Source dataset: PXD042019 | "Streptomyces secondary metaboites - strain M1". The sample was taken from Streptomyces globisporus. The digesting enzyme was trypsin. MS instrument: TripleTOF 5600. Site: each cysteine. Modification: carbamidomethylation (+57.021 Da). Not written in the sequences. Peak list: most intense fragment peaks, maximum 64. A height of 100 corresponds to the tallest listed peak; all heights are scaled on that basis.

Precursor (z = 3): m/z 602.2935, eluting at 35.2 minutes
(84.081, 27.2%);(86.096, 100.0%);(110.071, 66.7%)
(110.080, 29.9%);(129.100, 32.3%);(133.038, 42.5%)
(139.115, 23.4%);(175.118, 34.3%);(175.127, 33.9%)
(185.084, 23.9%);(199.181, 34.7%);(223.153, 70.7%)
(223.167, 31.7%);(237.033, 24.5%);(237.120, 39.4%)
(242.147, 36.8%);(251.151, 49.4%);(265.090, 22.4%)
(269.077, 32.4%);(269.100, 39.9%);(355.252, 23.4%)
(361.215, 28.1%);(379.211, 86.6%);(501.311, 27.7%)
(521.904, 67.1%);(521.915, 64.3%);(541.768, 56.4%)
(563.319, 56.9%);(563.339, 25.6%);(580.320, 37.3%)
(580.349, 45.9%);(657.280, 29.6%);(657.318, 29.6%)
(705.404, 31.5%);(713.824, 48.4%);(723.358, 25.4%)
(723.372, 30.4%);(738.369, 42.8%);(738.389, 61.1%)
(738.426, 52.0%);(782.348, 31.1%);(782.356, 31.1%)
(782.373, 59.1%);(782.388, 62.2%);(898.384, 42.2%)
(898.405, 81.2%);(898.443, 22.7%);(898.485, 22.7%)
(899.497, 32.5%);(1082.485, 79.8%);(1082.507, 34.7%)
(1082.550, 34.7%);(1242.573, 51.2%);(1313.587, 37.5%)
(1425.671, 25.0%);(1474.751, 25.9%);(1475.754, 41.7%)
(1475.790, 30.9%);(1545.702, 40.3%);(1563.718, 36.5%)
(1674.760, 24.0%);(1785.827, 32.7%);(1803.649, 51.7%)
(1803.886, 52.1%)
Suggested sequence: LQHIACPSCGTYNKR (very strong)
PTMs: only the fixed ones; Chemical formula: C75H121N25O23S2; Calculated monoisotopic mass: 1803.8509 Da; Error: +4.3 ppm; Matched intensity: 33%; From protein: Large ribosomal subunit protein bL32 (rpmF, A0A2U8NK35); Residues: 38-52; Organism: Streptomyces globisporus; Order not shown by the fragments: L1-Q2, P7-S8, G10-T11, Y12-K14
Explained peaks: 175.118 = y(1)+; 580.320 = y(4)+; 738.389 = y(6)+; 898.405 = y(7)+; 1082.507 = y(9)+; 1313.587 = y(11)+; 657.280 = y(11)++; 713.824 = y(12)++; 1563.718 = y(13)+; 782.356 = y(13)++; 242.147 = b(2)+; 379.211 = b(3)+; 563.339 = b(5)+; 723.358 = b(6)+; 1545.702 = y(13)-H2O+; 1674.760 = y(14)-NH3+; 84.081 = Imm-K-NH3; 86.096 = Imm-L/I; 110.071 = Imm-H